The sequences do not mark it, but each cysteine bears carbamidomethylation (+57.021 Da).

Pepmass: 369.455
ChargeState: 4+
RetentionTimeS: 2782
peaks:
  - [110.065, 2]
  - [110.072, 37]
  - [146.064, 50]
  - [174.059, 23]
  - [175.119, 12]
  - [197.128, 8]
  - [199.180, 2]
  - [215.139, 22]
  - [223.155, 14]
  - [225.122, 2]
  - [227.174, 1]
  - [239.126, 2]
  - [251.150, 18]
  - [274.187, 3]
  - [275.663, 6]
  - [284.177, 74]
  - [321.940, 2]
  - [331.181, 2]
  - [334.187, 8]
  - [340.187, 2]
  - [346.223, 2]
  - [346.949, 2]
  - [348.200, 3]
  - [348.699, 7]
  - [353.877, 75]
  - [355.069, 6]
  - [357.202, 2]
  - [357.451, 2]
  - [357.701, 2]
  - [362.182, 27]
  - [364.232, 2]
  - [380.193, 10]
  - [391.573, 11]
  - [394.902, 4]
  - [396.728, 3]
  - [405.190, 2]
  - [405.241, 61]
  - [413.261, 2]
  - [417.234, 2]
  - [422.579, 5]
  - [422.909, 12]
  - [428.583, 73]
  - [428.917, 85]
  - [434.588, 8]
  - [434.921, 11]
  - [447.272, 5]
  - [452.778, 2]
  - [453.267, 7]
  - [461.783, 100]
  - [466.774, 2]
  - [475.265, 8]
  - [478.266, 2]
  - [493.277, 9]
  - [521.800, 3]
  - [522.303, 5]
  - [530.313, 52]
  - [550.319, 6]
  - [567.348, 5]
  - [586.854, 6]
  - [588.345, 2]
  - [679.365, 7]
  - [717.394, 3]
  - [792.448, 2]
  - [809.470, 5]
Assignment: (+42.01)-MELHILEHRVR
Confidence: secure
Not ruled out: -
Chemical formula: C64H107N21O17S
Theoretical neutral mass: 1473.7875 Da
Bond coverage: 9 of 10
Protein's organism: Homo sapiens
Observed mass: 1473.791 Da
Stretches of unproven order: H8-R9
Peak labels: imm. H at 110.072; a1 at 146.064; b1 at 174.059; y1 at 175.119; IL-CO internal at 199.180; LH-CO internal at 223.155; IL internal at 227.174; LH internal at 251.150; y2 at 274.187; y4-NH3++ at 275.663; y4++ at 284.177; y5-NH3++ at 340.187; y5++ at 348.699; y8+++ at 353.877; ELH-H2O internal at 362.182; LHI internal at 364.232; ELH internal at 380.193; y9+++ at 391.573; y6-NH3++ at 396.728; y6++ at 405.241; y3-NH3 at 413.261; y10+++ at 434.588; y10+++ 13C at 434.921; y7-H2O++ at 452.778; y7-NH3++ at 453.267; y7++ at 461.783; ELHI internal at 493.277; y8-NH3++ at 521.800; y8++ at 530.313; y4-NH3 at 550.319; y4 at 567.348; y9++ at 586.854; y5-NH3 at 679.365; y6-NH3 at 792.448; y6 at 809.470

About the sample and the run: Sample origin: Homo sapiens. Enzyme used for proteolysis: trypsin. Fragmentation used: HCD.